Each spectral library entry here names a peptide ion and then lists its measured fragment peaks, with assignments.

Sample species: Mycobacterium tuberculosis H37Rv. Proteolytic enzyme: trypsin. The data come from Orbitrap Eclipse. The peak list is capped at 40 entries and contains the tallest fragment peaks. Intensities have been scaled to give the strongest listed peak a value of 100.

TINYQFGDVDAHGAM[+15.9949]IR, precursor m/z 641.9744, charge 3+
120.081 | 8 = F immonium
136.076 | 14 = Y immonium
175.119 | 9 = y1
187.144 | 83 = a2
215.103 | 14
215.139 | 12 = b2
250.119 | 16
261.156 | 7
278.114 | 9
329.183 | 11 = b3
406.174 | 10 = internal NYQ
454.091 | 8
455.095 | 62
465.247 | 11
472.098 | 100
499.301 | 11 = y5-CH4SO
528.315 | 47
563.298 | 10 = y5
598.375 | 8
620.809 | 8 = y12-CH4SO 2+
624.183 | 13
636.353 | 8
652.805 | 8 = y12 2+
653.307 | 12 = y12 2+ 13C
707.391 | 7 = y7-CH4SO
708.825 | 13
751.328 | 8
771.396 | 7 = y7
805.384 | 12
841.514 | 21
855.890 | 8
886.422 | 8 = y8
905.458 | 7
912.546 | 9
921.453 | 7
999.574 | 10
1093.538 | 9 = y11-CH4SO
1157.538 | 9 = y11
1241.607 | 10
1305.592 | 8
Confidence: 99%